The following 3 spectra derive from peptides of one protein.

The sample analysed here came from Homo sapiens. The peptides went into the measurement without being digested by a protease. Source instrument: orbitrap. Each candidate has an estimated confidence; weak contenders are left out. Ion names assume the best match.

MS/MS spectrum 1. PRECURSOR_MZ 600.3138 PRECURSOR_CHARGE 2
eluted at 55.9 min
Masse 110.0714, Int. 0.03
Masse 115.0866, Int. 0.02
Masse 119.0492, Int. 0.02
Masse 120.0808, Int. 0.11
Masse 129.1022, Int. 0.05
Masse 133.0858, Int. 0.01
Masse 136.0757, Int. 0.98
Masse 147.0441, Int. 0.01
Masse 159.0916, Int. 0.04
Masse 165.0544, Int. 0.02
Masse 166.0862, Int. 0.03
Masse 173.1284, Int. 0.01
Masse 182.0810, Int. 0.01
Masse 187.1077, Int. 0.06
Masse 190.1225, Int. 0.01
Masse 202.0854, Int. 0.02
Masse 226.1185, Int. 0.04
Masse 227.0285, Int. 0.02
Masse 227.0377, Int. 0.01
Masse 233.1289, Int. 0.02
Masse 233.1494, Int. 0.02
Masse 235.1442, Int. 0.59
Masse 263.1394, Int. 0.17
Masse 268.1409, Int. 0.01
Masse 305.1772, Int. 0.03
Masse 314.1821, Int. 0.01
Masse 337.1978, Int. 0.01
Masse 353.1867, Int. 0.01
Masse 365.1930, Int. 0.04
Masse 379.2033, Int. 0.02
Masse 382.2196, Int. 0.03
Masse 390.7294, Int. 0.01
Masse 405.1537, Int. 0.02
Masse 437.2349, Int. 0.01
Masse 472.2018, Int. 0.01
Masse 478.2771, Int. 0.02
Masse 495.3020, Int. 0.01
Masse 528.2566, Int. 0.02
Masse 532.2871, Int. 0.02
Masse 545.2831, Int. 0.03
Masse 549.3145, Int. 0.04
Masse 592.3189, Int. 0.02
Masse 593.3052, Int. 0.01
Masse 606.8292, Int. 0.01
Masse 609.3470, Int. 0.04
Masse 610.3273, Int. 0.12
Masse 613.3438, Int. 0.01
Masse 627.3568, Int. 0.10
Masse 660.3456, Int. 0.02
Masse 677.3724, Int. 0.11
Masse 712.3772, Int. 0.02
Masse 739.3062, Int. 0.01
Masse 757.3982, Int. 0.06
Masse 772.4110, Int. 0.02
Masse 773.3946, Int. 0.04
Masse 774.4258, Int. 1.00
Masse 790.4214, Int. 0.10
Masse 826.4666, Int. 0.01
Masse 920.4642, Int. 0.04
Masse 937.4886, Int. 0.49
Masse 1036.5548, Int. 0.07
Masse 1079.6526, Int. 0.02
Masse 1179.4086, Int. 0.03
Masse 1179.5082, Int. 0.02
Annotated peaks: 166.0862 (y1), 549.3145 (y4), 677.3724 (y5), 774.4258 (y6), 937.4886 (y7), 1036.5548 (y8), 263.1394 (b2), 532.2871 (y4-NH3), 660.3456 (y5-NH3), 757.3982 (y6-NH3), 379.2033 (y6-NH3^2), 920.4642 (y7-NH3), 235.1442 (a2), 226.1185 (PQ internal), 382.2196 (PQR internal), 495.3020 (PQRL internal), 545.2831 (YPQR internal), 609.3470 (PQRLN internal), 120.0808 (F immonium), 136.0757 (Y immonium)
Best hit: YVYPQRLNF
Confidence: 99%

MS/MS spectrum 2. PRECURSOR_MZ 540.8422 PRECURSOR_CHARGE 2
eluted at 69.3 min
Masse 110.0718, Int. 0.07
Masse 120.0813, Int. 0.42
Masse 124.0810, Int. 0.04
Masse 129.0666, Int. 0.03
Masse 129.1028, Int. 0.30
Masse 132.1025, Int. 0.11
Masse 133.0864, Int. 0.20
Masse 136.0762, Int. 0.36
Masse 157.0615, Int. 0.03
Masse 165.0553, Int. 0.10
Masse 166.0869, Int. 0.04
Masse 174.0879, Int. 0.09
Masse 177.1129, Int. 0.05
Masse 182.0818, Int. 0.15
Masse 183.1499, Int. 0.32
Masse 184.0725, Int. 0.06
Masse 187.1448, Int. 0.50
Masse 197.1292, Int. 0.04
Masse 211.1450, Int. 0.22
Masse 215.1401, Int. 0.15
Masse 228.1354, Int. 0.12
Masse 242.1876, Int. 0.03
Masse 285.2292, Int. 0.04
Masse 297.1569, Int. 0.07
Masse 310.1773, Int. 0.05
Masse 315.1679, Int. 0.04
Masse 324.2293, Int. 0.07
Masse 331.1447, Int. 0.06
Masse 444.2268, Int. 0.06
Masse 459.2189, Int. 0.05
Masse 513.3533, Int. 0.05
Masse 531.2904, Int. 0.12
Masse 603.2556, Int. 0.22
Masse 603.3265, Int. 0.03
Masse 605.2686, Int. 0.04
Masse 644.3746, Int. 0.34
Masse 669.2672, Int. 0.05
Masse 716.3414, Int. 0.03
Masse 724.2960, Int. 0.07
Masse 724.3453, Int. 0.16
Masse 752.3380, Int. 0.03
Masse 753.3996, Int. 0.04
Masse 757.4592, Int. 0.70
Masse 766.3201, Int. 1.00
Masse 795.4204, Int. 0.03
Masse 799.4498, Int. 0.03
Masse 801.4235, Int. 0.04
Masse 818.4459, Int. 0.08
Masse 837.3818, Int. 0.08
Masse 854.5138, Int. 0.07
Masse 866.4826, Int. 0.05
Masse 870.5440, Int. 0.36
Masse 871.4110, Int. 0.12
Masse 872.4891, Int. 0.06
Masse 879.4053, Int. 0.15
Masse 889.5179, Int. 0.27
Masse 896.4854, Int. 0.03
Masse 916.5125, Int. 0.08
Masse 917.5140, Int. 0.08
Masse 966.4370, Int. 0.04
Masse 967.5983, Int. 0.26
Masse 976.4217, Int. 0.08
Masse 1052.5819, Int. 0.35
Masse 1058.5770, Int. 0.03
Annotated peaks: 132.1025 (y1), 531.2904 (y4), 644.3746 (y5), 757.4592 (y6), 870.5440 (y7), 967.5983 (y8), 211.1450 (b2), 324.2293 (b3), 183.1499 (a2)
Best hit: LPILLNERL
Confidence: 95%

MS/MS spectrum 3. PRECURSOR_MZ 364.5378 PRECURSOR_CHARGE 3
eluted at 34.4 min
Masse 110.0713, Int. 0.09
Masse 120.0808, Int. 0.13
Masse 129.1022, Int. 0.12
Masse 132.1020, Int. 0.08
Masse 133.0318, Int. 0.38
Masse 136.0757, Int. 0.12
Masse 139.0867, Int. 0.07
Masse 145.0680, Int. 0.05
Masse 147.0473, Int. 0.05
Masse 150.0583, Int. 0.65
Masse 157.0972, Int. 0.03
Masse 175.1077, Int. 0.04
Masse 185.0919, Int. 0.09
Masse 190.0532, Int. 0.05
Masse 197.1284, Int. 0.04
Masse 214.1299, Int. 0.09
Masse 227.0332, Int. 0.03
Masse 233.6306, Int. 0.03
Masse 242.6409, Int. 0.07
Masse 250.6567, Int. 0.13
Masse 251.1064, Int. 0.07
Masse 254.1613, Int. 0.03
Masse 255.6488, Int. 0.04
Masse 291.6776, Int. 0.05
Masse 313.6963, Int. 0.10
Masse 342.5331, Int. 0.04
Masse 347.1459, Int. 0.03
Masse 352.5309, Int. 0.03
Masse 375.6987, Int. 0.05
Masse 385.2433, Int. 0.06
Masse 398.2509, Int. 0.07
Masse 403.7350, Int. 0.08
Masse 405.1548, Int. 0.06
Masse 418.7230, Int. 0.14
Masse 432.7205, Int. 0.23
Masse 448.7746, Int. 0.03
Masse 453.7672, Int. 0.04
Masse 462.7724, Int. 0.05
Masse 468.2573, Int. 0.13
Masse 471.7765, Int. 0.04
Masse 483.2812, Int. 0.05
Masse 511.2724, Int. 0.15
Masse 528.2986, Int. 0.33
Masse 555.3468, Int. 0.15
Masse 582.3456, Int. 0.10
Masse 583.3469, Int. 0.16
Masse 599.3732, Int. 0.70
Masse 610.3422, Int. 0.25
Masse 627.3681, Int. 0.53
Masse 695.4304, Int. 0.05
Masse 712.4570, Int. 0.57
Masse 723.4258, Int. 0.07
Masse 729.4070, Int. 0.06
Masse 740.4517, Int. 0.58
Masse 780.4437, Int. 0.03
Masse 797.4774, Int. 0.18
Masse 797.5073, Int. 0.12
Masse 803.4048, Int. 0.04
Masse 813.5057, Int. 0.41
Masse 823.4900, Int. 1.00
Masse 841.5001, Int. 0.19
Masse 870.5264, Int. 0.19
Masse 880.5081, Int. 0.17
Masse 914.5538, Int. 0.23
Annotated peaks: 150.0583 (y1), 251.1064 (y2), 468.2573 (y8^2), 214.1299 (b3^2), 528.2986 (b4), 627.3681 (b5), 740.4517 (b6), 841.5001 (b7), 471.7765 (b8^2), 511.2724 (b4-NH3), 255.6488 (b4-H2O^2), 610.3422 (b5-NH3), 723.4258 (b6-NH3), 823.4900 (b7-H2O), 462.7724 (b8-H2O^2), 599.3732 (a5), 712.4570 (a6), 813.5057 (a7)
Best hit: RRNTVLTTM
Confidence: 99%

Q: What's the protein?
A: Dedicator of cytokinesis protein 8 (DOCK8, Q8NF50).